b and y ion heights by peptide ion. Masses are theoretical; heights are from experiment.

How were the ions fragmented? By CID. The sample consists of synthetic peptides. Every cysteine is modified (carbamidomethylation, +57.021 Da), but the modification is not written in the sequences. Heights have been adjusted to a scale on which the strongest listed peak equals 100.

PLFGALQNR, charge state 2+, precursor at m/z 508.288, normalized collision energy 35
175.119 1 y1
211.144 27 b2
289.162 5 y2
301.174 1 y5++
329.685 1 y6++
358.213 13 b3
403.219 9 y7++
415.234 4 b4
417.220 11 y3
459.761 3 y8++
486.271 11 b5
530.305 17 y4
599.355 6 b6
601.342 9 y5
658.363 40 y6
727.414 3 b7
805.432 100 y7
841.457 1 b8
918.516 5 y8

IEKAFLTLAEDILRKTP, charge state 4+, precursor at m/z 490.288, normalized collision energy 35
173.110 1 y3++
217.118 2 y2
243.134 11 b2
243.166 11 y6+++
251.161 1 y4++
281.508 2 y7+++
295.171 2 b5++
307.703 1 y5++
324.522 1 y8+++
345.213 1 y3
348.201 3 y9+++
351.713 16 b6++
364.245 34 y6++
371.229 2 b3
385.896 26 y10+++
402.237 19 b7++
419.578 33 y11+++
421.758 7 y7++
442.266 5 b4
457.273 7 y12+++
458.779 14 b8++
494.297 1 b9++
501.314 1 y4
521.798 100 y9++
529.975 1 y14+++
572.673 36 y15+++
578.340 97 y10++
581.345 1 b15+++
589.334 9 b5
614.398 1 y5
615.688 54 y16+++
628.864 94 y11++
685.406 4 y12++
702.419 19 b6
727.482 2 y6
729.416 1 b13++
758.940 1 y13++
794.459 4 y14++
803.466 14 b7
807.467 1 b14++
842.509 1 y7
871.514 1 b15++
916.550 2 b8
923.028 1 y16++
971.552 1 y8
1042.589 1 y9
1231.657 1 b11

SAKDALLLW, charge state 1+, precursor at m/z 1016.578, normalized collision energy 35
287.171 1 b3
318.181 1 y2
402.198 3 b4
431.265 1 y3
473.235 2 b5
544.349 1 y4
586.320 11 b6
615.386 1 y5
699.404 32 b7
730.413 1 y6
812.488 100 b8
858.508 3 y7
929.545 1 y8